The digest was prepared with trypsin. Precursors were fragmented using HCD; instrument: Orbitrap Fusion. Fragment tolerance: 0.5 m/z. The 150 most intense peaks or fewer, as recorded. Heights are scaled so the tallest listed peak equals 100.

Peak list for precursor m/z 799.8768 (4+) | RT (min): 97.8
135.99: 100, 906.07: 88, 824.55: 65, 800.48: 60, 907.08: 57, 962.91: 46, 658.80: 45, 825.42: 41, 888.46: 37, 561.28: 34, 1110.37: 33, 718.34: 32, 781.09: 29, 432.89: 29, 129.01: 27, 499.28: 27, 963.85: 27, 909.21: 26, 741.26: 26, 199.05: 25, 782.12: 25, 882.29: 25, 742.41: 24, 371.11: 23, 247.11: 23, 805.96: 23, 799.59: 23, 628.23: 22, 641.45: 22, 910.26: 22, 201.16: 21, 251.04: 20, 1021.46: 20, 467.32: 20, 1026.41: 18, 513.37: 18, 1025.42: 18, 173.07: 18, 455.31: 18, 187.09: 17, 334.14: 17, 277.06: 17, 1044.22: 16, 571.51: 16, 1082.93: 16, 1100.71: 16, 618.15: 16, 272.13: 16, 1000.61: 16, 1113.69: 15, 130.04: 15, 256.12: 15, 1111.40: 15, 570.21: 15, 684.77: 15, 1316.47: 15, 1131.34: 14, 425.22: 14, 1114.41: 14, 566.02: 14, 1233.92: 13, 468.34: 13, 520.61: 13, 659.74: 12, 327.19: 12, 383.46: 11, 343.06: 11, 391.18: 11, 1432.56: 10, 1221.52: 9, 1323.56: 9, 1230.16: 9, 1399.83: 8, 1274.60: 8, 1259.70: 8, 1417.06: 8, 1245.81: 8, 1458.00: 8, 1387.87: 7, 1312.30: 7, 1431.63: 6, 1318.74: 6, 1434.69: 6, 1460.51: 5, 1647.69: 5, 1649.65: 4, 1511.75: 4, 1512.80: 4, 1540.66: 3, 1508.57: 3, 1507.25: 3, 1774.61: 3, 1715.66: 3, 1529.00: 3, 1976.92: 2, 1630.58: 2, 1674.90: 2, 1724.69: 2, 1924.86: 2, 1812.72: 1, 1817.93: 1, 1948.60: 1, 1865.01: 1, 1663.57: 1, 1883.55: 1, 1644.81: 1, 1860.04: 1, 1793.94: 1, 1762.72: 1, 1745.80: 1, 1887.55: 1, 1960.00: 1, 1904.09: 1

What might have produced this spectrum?
1. M[+15.9949]VGYVSAGTVEYLYSEDGSFHFLELNPR (0.99)

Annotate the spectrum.
135.99  imm(Y)
906.07  y15++
824.55  y14++
962.91  y16++
658.80  y11++
888.46  y7+
1110.37  b11+
781.09  b8+ or y13++
499.28  y4+
741.26  y6+
882.29  b9+
371.11  y6++
247.11  b2+
805.96  y20+++
628.23  y5+
513.37  y8++
1025.42  y8+
1044.22  y17++
272.13  y2+
1111.40  b11+ iso1
1316.47  y11+ or y23++
566.02  b5+
327.19  b6++
1259.70  y10+
1431.63  y12+
1647.69  y14+
1511.75  b27++
1630.58  y14-NH3+

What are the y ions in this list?
y2, y4, y5, y6, y7, y8, y10, y11, y12, y14, y15, y16, y17 and y20.